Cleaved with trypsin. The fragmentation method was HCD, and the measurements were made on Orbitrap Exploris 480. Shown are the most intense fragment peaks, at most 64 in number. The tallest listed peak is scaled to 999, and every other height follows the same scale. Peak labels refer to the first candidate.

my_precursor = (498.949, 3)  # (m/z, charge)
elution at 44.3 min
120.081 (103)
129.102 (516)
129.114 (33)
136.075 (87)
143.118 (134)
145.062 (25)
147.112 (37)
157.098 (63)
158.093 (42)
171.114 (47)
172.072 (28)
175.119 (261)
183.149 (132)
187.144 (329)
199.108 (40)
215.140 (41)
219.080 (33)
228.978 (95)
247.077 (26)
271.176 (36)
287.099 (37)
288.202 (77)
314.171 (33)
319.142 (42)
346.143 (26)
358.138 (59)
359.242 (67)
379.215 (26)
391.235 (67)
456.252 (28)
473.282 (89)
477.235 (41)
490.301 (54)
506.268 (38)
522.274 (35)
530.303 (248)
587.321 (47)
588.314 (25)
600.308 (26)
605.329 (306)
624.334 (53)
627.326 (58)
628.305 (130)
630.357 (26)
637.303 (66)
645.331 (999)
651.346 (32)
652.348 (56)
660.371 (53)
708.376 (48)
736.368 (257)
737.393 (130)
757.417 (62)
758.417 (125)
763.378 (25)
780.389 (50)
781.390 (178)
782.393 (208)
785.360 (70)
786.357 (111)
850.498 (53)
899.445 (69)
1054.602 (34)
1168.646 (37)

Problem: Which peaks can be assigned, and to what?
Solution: 147.112 y1 +K, 624.334 y5, 850.498 y7 +IL, 1054.602 y9 +GF, 1168.646 y10 +N, 157.098 b2 +GV, 645.331 b7, 758.417 b8 +I, 627.326 b7-H2O, 628.305 b7-NH3, 129.102 a2, 319.142 internal NGF, 120.081 Imm-F, 136.075 Imm-Y

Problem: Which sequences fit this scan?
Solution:
* GVAVNGFILYEGKK (prob. 0.95)

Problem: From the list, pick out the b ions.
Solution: b2, b7 and b8.